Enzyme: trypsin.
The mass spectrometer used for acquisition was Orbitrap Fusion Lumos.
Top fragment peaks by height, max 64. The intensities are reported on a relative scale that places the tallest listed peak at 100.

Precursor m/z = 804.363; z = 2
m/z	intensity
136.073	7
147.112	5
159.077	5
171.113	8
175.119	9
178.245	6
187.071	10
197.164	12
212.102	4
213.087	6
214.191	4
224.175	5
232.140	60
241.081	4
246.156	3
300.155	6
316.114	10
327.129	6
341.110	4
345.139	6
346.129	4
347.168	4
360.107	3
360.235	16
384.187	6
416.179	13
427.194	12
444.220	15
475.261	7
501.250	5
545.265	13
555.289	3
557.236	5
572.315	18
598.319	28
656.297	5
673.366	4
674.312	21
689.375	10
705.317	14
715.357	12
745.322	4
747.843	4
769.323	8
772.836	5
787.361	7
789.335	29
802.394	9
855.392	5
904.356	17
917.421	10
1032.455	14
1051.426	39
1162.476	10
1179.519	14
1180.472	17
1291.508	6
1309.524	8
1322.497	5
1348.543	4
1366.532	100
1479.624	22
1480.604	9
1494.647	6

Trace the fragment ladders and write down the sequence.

The precursor is at m/z 804.363, its charge is 2+, and its neutral mass is 1606.711 Da.

y fragments, read from the C-terminus, starting with one water and one proton (19.018):
y1 147.112: +128.094 = K
y3 360.235: +213.123 = maybe G + R, or N + V; order not shown
y4 475.261: +115.026 = D
y5 572.315: +97.054 = P
y6 673.366: +101.051 = T
y7 802.394: +129.028 = E
y8 917.421: +115.027 = D
y9 1032.455: +115.034 = D
y10 1179.519: +147.064 = F
Last y -> MH+ (whole peptide): 428.20 = a gap, left open

Series: b; read from: N-terminus; start: a proton (1.007):
b2 171.113: +170.106 = maybe A + V, or G + L/I; order not shown
b3 300.155: +129.042 = E

Across the two ladders, b 300.155 to the complement of y 1179.519: 129.05 = E

So far the sequence reads <gap 170.106>EEFDDETPD<gap 213.123>K, with masses in place of the unread parts.

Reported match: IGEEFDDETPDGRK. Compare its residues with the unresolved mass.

170.106 Da is IG, whose residues add up to 170.106.
213.123 Da is GR, whose residues add up to 213.123.
The whole peptide comes to 1606.711 Da, against 1606.711 measured.

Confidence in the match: 0.99
Peak identities:
  147.112 y1
  360.235 y3
  475.261 y4
  572.315 y5
  673.366 y6
  802.394 y7
  917.421 y8
  1032.455 y9
  1179.519 y10
  1494.647 y13
  171.113 b2
  300.155 b3
  555.289 y5-NH3